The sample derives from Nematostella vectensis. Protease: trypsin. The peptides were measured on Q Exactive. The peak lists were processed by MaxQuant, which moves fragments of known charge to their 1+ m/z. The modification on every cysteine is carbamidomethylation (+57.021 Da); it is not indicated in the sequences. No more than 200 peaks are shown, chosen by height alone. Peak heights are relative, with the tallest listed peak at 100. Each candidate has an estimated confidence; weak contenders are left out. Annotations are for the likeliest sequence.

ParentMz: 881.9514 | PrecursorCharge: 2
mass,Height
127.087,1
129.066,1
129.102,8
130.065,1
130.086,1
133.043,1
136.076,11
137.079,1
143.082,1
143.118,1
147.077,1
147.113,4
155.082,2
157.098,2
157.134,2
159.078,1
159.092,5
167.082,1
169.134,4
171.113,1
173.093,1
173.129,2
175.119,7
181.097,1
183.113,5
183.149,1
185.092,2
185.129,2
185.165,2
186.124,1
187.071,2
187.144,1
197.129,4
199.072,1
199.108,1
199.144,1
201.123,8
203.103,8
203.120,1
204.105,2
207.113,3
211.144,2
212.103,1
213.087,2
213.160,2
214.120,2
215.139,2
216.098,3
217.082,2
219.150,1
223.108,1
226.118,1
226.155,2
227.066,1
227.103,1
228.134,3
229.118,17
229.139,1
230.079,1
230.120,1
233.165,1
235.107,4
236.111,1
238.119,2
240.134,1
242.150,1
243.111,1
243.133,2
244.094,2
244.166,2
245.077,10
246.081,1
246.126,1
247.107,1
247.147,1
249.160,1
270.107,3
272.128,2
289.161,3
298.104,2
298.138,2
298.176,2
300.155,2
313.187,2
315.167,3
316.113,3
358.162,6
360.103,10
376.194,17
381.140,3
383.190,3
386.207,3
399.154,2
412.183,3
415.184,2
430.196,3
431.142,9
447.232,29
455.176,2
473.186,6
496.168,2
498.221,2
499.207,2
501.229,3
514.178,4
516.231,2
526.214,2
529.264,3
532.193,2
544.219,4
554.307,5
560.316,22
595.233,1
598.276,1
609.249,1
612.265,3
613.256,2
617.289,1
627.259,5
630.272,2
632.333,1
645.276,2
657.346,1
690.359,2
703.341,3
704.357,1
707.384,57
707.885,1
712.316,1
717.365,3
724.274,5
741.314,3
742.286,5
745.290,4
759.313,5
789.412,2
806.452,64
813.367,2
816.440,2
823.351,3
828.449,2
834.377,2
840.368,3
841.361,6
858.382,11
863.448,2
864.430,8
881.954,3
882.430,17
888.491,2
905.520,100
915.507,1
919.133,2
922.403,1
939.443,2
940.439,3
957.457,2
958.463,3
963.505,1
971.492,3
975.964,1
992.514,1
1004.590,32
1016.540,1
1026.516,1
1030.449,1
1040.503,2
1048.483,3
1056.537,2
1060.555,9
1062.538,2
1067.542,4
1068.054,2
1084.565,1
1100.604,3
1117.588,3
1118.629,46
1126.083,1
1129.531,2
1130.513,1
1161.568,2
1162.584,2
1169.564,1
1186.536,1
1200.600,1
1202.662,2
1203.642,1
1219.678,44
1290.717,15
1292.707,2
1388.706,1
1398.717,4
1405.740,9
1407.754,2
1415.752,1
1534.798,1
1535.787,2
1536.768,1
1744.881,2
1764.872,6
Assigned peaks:
155.082 → internal AT-H2O
157.134 → internal LA-CO
159.078 → internal AS
173.093 → internal AT
175.119 → y1
185.129 → internal LA
186.124 → internal NV-CO
187.071 → internal DA
199.144 → internal VV
201.123 → a2
214.120 → internal NV
216.098 → internal TN
217.082 → internal DE-CO
227.066 → internal DE-H2O
229.118 → b2
230.120 → b2 13C
245.077 → internal DE
246.081 → internal DE 13C
289.161 → y2
298.104 → internal EDA-H2O
313.187 → internal NVV
315.167 → internal TNV
316.113 → internal EDA
358.162 → b3
360.103 → internal DED
376.194 → y3
386.207 → internal ATNV
431.142 → internal DEDA
447.232 → y4
455.176 → b4-H2O
473.186 → b4
516.231 → a5
526.214 → b5-H2O
544.219 → b5
560.316 → y5
627.259 → b6-H2O
645.276 → b6
690.359 → y6-NH3
707.384 → y6
741.314 → b7-H2O
742.286 → b7-NH3
759.313 → b7
806.452 → y7
840.368 → b8-H2O
841.361 → b8-NH3
858.382 → b8
881.954 → parent++
888.491 → y8-NH3
905.520 → y8
939.443 → b9-H2O
957.457 → b9
958.463 → b9 13C
1004.590 → y9
1118.629 → y10
1202.662 → y11-NH3
1219.678 → y11
1290.717 → y12
1388.706 → y13-NH3
1405.740 → y13
1534.798 → y14
ID: LDEDATNVVVFLASNR
Certainty: almost certain
Mods: none | Molecular formula: C76H123N21O27 | Calculated monoisotopic mass: 1761.8897 Da | Error: -0.8 ppm | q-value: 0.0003 | Neutral mass: 1761.888 Da